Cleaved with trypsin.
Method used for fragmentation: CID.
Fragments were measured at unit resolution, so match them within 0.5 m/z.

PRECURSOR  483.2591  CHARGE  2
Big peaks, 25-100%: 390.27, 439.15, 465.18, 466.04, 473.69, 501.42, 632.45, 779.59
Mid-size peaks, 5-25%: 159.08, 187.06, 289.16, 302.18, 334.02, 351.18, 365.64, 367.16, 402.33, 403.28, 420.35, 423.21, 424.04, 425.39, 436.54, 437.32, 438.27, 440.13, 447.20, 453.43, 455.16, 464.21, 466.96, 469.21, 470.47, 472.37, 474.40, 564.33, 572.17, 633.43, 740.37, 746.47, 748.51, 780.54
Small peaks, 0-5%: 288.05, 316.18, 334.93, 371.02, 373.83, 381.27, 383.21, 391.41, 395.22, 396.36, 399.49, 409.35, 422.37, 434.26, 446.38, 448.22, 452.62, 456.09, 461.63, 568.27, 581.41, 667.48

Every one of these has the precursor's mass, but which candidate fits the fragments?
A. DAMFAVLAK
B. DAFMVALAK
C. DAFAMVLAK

DAFMVALAK, labeled B. Series b and y, matched ions: 7 for A, 11 for B and 7 for C.

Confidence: very high, 99%
Interpreted peaks: {"159.08": "a2", "187.06": "b2", "316.18": "b3-H2O", "390.27": "y7^2", "402.33": "y4", "447.20": "b4-H2O", "465.18": "b4", "474.40": "prec-H2O^2", "501.42": "y5", "564.33": "b5", "632.45": "y6", "633.43": "y6 isotope", "748.51": "b7", "779.59": "y7", "780.54": "y7 isotope"}